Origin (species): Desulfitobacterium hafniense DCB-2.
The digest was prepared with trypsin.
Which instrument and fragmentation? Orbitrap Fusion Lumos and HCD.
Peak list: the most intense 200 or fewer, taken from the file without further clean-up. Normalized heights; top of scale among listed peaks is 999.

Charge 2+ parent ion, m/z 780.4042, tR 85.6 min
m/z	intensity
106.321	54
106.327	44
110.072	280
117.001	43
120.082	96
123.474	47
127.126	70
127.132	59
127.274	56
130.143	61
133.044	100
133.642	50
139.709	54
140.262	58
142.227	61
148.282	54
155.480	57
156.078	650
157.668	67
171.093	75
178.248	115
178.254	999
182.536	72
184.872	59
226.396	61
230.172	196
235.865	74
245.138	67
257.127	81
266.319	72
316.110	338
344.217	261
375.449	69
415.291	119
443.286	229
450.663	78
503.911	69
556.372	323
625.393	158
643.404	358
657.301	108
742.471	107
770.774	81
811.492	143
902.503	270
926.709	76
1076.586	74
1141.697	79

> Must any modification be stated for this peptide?
Yes, it carries a TMT 6/10/11-plex tag on the N-terminus, carbamidomethylation on C6 and carbamidomethylation on C11.

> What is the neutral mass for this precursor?
A neutral mass of 1558.794 Da follows from (m/z − 1.00728) × 2.

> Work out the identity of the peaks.
y1 +H 156.078 | y2 +C[+57.0215] 316.110 | b1 +[+229.1629]-N 344.217 | b2 +V 443.286 | b3 +I 556.372 | b4 +S 643.404 | b5 +V 742.471 | b6 +C[+57.0215] 902.503 | b4-H2O 625.393 | a2 415.291 | imm H 110.072 | imm C(cam) 133.044 | intact tag 230.172 | reporter 127.126 | reporter 127.132 | reporter 130.143

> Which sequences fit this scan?
[+229.1629]-NVISVC[+57.0215]LGTAC[+57.0215]H (99%)

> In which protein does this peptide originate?
NADH dehydrogenase (Ubiquinone) 24 kDa subunit (Dhaf_1396, B8G2D4), residues 81 to 92.